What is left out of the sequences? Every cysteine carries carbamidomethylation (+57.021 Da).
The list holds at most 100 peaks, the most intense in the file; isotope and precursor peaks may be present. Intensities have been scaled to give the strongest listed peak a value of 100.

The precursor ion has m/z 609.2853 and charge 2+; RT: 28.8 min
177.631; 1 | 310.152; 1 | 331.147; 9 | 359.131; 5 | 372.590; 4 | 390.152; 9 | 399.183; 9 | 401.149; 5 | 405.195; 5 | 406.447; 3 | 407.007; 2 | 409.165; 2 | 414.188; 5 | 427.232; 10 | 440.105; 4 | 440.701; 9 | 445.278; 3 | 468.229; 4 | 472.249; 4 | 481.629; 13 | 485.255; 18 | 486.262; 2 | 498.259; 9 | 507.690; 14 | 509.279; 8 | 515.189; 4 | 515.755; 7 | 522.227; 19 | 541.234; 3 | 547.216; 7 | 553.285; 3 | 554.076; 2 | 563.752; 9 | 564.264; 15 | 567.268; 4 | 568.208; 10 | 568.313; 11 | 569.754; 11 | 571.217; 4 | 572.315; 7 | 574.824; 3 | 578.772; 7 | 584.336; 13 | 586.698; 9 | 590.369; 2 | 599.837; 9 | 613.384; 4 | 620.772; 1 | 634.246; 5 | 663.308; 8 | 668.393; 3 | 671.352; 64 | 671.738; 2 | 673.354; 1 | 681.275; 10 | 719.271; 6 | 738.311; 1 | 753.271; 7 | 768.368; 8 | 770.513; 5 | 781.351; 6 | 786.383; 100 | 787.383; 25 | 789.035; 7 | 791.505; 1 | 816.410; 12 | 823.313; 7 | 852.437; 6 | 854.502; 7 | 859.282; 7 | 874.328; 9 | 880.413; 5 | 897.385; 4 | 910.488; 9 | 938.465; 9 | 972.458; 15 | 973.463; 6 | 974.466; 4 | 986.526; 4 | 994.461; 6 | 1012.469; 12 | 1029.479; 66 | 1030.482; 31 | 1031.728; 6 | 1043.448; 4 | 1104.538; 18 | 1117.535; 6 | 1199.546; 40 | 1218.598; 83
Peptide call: TSGWDSVYFR (firm, 99%)
Modified residues: none; Backbone bonds with an ion: 7 of 9; Observed mass: 1216.556 Da
Peak annotations: 786.383 is y6; 1029.479 is y8; 671.352 is y5; 1030.482 is y8 isotope; 787.383 is y6 isotope; 485.255 is y3; 972.458 is y7; 768.368 is y6-H2O; 547.216 is b5; 973.463 is y7 isotope; 634.246 is b6; 1043.448 is b9; 468.229 is y3-NH3; 974.466 is y7 2nd isotope; 486.262 is y3 isotope

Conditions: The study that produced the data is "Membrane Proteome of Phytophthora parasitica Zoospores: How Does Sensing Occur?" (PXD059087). The sample material stems from Phytophthora nicotianae. Proteolytic enzyme: trypsin. For these measurements the instrument was timsTOF Pro.